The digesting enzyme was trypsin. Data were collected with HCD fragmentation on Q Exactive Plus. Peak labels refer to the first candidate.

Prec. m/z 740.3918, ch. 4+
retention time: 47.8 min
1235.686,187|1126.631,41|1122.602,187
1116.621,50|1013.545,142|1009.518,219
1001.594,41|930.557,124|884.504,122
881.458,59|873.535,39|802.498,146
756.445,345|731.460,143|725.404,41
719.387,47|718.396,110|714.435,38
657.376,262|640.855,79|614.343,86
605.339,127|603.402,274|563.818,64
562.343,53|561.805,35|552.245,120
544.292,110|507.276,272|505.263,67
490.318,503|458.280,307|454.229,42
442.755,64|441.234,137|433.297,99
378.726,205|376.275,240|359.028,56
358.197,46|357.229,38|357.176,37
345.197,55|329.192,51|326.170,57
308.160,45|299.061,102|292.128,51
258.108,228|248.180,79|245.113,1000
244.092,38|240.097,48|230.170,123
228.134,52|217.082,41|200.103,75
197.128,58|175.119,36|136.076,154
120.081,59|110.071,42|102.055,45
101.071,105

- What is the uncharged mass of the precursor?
  The m/z less the proton mass (1.00728), all multiplied by 4, is 2957.538 Da.

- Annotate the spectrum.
  y1 +K(+229.16) = 376.28; y2 +N = 490.32; y3 +I = 603.40; y4 +Q = 731.46; y5 +A = 802.50; y6 +A = 873.54; y7 +G = 930.56; y8 +A = 1001.59; y9 +D = 1116.62; b1 +(+229.16)-N(+0.98) = 345.20; b3 +AQ = 544.29; b4 +L = 657.38; b5 +V = 756.45; b6 +Q = 884.50; b7 +E = 1013.55; b8 +I = 1126.63; y4-NH3 = 714.44; AGA internal = 200.10; DAG internal = 244.09; VQE internal = 357.18; imm(Q) = 101.07; imm(E) = 102.06; cleaved tag = 230.17

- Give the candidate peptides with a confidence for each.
  1. (+229.16)-N(+0.98)AQLVQEITAASEEQDAGAAQINK(+229.16) - 98%

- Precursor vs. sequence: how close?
  The computed m/z is 740.3910; the error is therefore +1.1 ppm.

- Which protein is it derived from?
  HAMP domain-containing protein (E8L03_10470, A0ABX6NFI5), residues 561 to 584 (not unique: other genes encoding it, 1).